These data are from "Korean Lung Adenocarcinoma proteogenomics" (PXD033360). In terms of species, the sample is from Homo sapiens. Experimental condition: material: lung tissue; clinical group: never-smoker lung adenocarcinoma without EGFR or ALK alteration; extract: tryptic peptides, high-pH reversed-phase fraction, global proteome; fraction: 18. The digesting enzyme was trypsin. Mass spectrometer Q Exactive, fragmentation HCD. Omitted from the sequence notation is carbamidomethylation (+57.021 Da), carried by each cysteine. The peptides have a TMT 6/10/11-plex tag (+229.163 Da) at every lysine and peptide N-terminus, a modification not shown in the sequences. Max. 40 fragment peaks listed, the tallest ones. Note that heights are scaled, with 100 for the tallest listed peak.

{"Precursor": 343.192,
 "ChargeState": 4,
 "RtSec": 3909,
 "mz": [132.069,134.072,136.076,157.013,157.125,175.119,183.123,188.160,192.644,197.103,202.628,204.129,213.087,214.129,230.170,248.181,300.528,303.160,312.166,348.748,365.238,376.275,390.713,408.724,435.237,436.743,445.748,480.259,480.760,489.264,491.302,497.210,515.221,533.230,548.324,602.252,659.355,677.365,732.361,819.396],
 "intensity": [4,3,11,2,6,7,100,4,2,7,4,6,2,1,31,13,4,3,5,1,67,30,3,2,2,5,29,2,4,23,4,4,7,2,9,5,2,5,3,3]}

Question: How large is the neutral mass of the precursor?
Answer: Mass (neutral) 1368.739 Da, computed as (m/z − 1.00728) × 4.

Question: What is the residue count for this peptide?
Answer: A total of 8 residues.

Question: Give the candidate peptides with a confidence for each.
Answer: YSGREGDK - 99%

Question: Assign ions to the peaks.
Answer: y1 (376.275) | y2 (491.302) | y3 (548.324) | y4 (677.365) | y6^2 (445.748) | y7^2 (489.264) | y4-H2O (659.355) | y5-NH3^2 (408.724) | y6-H2O^2 (436.743) | a1 (365.238) | int GR (214.129) | immonium Y (136.076) | cleaved tag (230.170)

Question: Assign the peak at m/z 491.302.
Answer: The ion at m/z 491.302 is y2, corresponding to the last 2 residues (DK), charge 1+.